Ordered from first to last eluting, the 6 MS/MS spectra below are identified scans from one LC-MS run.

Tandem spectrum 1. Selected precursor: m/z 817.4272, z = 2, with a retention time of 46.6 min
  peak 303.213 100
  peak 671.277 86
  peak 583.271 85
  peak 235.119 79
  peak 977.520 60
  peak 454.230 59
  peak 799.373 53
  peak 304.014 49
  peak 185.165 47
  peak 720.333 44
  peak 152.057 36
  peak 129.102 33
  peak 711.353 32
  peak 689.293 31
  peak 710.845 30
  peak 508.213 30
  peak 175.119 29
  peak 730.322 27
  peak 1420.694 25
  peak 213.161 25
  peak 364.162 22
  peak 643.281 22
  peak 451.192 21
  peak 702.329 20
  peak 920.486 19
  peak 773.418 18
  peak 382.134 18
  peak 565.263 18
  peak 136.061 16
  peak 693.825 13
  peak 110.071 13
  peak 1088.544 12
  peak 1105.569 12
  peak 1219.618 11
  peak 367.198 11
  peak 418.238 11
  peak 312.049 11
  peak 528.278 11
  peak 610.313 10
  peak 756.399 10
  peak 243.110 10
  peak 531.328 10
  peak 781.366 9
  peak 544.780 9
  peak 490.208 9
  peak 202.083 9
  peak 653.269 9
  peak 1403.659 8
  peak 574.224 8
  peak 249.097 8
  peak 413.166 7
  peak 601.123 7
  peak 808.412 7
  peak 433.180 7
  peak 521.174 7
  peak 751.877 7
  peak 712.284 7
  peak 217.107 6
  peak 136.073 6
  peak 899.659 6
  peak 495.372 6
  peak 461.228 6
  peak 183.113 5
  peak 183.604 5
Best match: LVSNNQGFNQIDKR selected as M+1 - 0.99
Modified residues: none; Calculated monoisotopic mass: 1631.8380 Da; Intensity explained: 37%; Organism: Helicobacter cinaedi; Measured neutral mass: 1632.840 Da (M+1 peak); Order taken from the database: L1-V2, S3-N4, N9-Q10
Peaks accounted for:
* 303.213 = y2+
* 977.520 = y8+
* 185.165 = a2+
* 711.353 = y12++ iso1
* 710.845 = y12++
* 175.119 = y1+
* 1420.694 = y12+
* 213.161 = b2+
* 702.329 = y12-NH3++
* 920.486 = y7+
* 773.418 = y6+
* 1088.544 = y9-NH3+
* 1105.569 = y9+
* 1219.618 = y10+
* 418.238 = y3+
* 528.278 = b5+
* 610.313 = y10++
* 756.399 = y6-NH3+
* 531.328 = y4+
* 544.780 = y9-NH3++
* 1403.659 = y12-NH3+
* 808.412 = parent-NH3++
* 751.877 = y13-NH3++

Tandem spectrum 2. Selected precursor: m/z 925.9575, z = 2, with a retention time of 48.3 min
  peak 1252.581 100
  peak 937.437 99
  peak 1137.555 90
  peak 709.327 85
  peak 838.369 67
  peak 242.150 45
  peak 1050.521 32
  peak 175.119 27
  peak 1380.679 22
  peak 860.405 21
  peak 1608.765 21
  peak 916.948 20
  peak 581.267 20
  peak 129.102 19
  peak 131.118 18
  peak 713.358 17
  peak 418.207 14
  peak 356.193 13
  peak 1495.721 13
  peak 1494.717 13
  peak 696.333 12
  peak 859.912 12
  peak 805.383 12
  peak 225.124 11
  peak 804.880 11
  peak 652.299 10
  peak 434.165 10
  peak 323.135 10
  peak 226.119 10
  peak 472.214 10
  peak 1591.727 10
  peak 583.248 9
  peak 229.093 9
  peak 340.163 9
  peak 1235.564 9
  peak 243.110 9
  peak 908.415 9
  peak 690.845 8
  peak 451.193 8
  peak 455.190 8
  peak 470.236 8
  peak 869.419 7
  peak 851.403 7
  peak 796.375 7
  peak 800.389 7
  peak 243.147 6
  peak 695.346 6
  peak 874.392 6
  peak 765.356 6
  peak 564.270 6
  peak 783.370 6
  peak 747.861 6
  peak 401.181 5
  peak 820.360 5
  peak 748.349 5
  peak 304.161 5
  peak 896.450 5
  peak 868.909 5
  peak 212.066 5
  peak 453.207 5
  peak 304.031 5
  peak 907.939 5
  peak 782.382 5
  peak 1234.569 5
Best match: IQNNKDSIVEGAYNER selected as M+1 - 0.99
Modified residues: none; Calculated monoisotopic mass: 1848.8966 Da; Intensity explained: 85%; Measured neutral mass: 1849.900 Da (M+1 peak); Order taken from the database: none
Peaks accounted for:
* 1252.581 = y11+
* 937.437 = y8+
* 1137.555 = y10+
* 709.327 = y6+
* 838.369 = y7+
* 242.150 = b2+
* 1050.521 = y9+
* 175.119 = y1+
* 1380.679 = y12+
* 860.405 = y15-NH3++
* 1608.765 = y14+
* 916.948 = parent-NH3++
* 581.267 = y4+
* 713.358 = b6+
* 418.207 = y3+
* 356.193 = b3+
* 1495.721 = y13+ iso1
* 1494.717 = y13+
* 696.333 = b6-NH3+
* 859.912 = y15-H2O++
* 805.383 = y14++ iso1
* 225.124 = b2-NH3+
* 804.880 = y14++
* 652.299 = y5+
* 472.214 = int(NNKD)
* 1591.727 = y14-NH3+
* 229.093 = int(NN)
* 1235.564 = y11-NH3+
* 243.110 = int(QN)
* 690.845 = y12++
* 470.236 = b4+
* 796.375 = y14-NH3++
* 800.389 = b7+
* 243.147 = int(NK)
* 695.346 = b6-H2O+
* 783.370 = b7-NH3+
* 747.861 = y13++
* 401.181 = y3-NH3+
* 820.360 = y7-H2O+
* 304.161 = y2+
* 896.450 = b8-NH3+
* 868.909 = y15++
* 453.207 = b4-NH3+
* 782.382 = b7-H2O+
* 1234.569 = y11-H2O+

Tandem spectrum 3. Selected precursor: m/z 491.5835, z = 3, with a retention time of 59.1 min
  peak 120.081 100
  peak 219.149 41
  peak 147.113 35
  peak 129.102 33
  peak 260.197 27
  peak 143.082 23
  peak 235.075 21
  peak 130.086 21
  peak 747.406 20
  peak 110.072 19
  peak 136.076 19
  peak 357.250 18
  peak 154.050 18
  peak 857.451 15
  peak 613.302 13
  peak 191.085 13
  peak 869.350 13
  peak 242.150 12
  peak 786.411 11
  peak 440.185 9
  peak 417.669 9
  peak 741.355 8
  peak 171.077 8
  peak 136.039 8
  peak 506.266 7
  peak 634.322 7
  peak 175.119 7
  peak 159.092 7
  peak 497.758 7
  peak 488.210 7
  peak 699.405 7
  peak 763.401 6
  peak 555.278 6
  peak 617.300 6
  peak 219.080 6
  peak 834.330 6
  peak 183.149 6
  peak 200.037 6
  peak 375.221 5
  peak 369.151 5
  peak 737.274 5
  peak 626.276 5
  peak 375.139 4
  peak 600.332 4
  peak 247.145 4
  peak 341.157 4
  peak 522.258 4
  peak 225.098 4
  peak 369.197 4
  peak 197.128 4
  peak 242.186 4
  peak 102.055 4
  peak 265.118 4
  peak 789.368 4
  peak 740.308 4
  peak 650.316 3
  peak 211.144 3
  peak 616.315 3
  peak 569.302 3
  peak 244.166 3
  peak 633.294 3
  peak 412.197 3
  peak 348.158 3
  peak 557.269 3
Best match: FVSGSHAWNEPLK selected as M+1 - 0.99
Modified residues: none; Calculated monoisotopic mass: 1470.7256 Da; Intensity explained: 54%; Organism: Helicobacter cinaedi; Measured neutral mass: 1471.729 Da (M+1 peak); Order taken from the database: F1-V2, S3-S5, N9-E10
Peaks accounted for:
* 120.081 = Imm-F
* 219.149 = a2+
* 147.113 = y1+
* 129.102 = y1-H2O+
* 260.197 = y2+
* 130.086 = y1-NH3+
* 110.072 = Imm-H
* 357.250 = y3+
* 857.451 = y7+
* 613.302 = y11++
* 786.411 = y6+
* 159.092 = Imm-W
* 497.758 = y8++
* 183.149 = int(PL-CO)
* 369.151 = int(SGSH)
* 600.332 = y5+
* 247.145 = b2+
* 225.098 = int(SH)
* 242.186 = y2-H2O+
* 102.055 = Imm-E
* 211.144 = int(PL)

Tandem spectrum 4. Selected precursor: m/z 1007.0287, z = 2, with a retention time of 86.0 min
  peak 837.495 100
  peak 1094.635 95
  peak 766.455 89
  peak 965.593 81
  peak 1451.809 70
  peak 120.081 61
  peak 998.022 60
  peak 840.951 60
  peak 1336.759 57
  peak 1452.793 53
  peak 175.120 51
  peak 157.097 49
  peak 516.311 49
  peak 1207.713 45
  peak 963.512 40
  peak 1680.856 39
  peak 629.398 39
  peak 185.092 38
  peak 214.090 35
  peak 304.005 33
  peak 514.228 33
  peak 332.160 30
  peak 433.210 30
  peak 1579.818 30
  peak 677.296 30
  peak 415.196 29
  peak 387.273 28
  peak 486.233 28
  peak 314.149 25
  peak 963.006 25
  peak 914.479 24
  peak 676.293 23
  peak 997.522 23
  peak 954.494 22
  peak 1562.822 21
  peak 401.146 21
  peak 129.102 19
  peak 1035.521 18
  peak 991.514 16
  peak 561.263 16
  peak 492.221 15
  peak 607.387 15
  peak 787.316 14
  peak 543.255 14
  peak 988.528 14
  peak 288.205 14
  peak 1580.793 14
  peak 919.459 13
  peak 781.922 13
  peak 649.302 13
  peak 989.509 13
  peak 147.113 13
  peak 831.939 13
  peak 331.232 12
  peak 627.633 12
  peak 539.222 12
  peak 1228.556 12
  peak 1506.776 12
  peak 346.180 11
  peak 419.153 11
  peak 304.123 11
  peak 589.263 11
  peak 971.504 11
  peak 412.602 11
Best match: SPFTQDELEKAHIEVLR selected as M+1 - 0.99
Modified residues: none; Calculated monoisotopic mass: 2011.0375 Da; Intensity explained: 74%; Organism: Helicobacter cinaedi; Measured neutral mass: 2012.043 Da (M+1 peak); Order taken from the database: none
Peaks accounted for:
* 837.495 = y7+
* 1094.635 = y9+
* 766.455 = y6+
* 965.593 = y8+
* 1451.809 = y12+
* 120.081 = Imm-F
* 998.022 = parent-NH3++
* 840.951 = y14++
* 1336.759 = y11+
* 175.120 = y1+
* 157.097 = a2+
* 516.311 = y4+
* 1207.713 = y10+
* 963.512 = y16++ iso1
* 629.398 = y5+
* 185.092 = b2+
* 332.160 = b3+
* 433.210 = b4+
* 1579.818 = y13+
* 677.296 = b6+ iso1
* 415.196 = b4-H2O+
* 387.273 = y3+
* 314.149 = b3-H2O+
* 963.006 = y16++
* 914.479 = y15++
* 676.293 = b6+
* 997.522 = parent-H2O++
* 954.494 = y16-NH3++
* 1562.822 = y13-NH3+
* 561.263 = b5+
* 787.316 = b7-H2O+
* 543.255 = b5-H2O+
* 288.205 = y2+
* 919.459 = b16++
* 781.922 = y13-NH3++
* 831.939 = y14-H2O++
* 589.263 = int(PFTQD)

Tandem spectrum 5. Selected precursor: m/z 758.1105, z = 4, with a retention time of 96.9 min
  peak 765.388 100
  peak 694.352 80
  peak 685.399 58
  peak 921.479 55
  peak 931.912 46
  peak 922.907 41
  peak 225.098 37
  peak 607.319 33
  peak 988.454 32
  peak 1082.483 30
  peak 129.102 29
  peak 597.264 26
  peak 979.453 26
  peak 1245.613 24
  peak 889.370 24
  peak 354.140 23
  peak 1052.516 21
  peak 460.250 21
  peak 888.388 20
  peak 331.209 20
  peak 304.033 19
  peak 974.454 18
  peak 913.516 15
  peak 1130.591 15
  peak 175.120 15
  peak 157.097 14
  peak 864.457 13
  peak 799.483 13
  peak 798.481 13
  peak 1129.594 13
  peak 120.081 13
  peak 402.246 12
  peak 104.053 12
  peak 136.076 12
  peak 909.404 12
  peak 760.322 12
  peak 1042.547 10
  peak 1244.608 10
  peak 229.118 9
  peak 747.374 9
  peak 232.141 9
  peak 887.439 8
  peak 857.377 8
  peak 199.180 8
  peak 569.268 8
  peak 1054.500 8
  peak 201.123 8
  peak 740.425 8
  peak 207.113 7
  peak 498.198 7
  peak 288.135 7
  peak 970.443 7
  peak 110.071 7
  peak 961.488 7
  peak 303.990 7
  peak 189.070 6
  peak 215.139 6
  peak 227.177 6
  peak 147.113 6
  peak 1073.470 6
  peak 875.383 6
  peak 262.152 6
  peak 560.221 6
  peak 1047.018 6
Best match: SHESGVYEVTNTRGEESIMGVASFEVGR selected as M+2 - 0.99
Modified residues: none; Calculated monoisotopic mass: 3026.4040 Da; Intensity explained: 68%; Measured neutral mass: 3028.413 Da (M+2 peak); Order taken from the database: S1-H2, S4-G5, V9-E16
Peaks accounted for:
* 765.388 = y7+
* 694.352 = y6+
* 921.479 = y9+
* 931.912 = b17++
* 922.907 = b17-H2O++
* 225.098 = b2+
* 607.319 = y5+
* 1082.483 = b20++
* 129.102 = int(GV-CO)
* 597.264 = b6+
* 979.453 = b18-H2O++
* 889.370 = b8+
* 354.140 = b3+
* 1052.516 = y10+
* 460.250 = y4+
* 888.388 = b16++
* 331.209 = y3+
* 175.120 = y1+
* 157.097 = int(GV)
* 864.457 = y8+
* 120.081 = Imm-F
* 104.053 = Imm-M
* 136.076 = Imm-Y
* 760.322 = b7+
* 229.118 = int(EV)
* 747.374 = y7-H2O+
* 232.141 = y2+
* 569.268 = a6+
* 201.123 = int(VT)
* 498.198 = b5+
* 288.135 = int(MGV)
* 110.071 = Imm-H
* 189.070 = int(MG)
* 1073.470 = b20-H2O++

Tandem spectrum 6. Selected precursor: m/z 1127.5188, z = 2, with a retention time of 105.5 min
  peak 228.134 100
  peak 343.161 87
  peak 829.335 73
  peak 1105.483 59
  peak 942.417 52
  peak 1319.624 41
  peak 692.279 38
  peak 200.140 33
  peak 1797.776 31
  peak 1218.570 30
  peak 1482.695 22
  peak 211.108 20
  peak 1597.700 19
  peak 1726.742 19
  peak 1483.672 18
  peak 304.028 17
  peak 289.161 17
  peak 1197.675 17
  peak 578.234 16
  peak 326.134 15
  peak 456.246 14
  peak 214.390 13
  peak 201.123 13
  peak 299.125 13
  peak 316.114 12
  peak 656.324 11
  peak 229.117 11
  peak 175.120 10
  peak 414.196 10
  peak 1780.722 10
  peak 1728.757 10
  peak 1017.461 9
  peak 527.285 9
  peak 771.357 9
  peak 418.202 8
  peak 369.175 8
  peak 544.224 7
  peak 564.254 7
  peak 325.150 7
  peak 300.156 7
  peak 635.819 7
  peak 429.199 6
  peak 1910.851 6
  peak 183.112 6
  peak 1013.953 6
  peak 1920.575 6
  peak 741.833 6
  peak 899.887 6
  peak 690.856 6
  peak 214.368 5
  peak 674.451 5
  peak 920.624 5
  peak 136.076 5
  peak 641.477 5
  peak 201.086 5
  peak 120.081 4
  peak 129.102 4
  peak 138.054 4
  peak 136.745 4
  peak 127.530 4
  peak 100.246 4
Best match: NLDIAEDYTLYLHNC(cam)ENR selected as M+1 - 0.99
Modified residues: carbamidomethylation on C15; Calculated monoisotopic mass: 2252.0168 Da; Intensity explained: 80%; Measured neutral mass: 2253.023 Da (M+1 peak); Order taken from the database: N1-L2
Peaks accounted for:
* 228.134 = b2+
* 343.161 = b3+
* 829.335 = y6+
* 1105.483 = y8+
* 942.417 = y7+
* 1319.624 = y10+
* 692.279 = y5+
* 200.140 = a2+
* 1797.776 = y14+
* 1218.570 = y9+
* 1482.695 = y11+
* 211.108 = b2-NH3+
* 1597.700 = y12+
* 1726.742 = y13+
* 289.161 = y2+
* 578.234 = y4+
* 326.134 = b3-NH3+
* 456.246 = b4+
* 201.123 = int(LD-CO)
* 316.114 = int(AED)
* 656.324 = b6+
* 229.117 = int(LD)
* 175.120 = y1+
* 1017.461 = b9-H2O+
* 527.285 = b5+
* 771.357 = b7+
* 418.202 = y3+
* 325.150 = b3-H2O+
* 300.156 = int(DIA)
* 429.199 = int(DIAE)
* 1910.851 = y15+
* 741.833 = y11++
* 136.076 = Imm-Y
* 201.086 = int(AE)

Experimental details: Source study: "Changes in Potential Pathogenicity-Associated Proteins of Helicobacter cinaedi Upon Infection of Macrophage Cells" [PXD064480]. The sample comes from Helicobacter cinaedi CCUG 18818 = ATCC BAA-847. Sample conditions: strain: ATCC BAA-847. The digestion used trypsin. The instrument used was Q Exactive HF.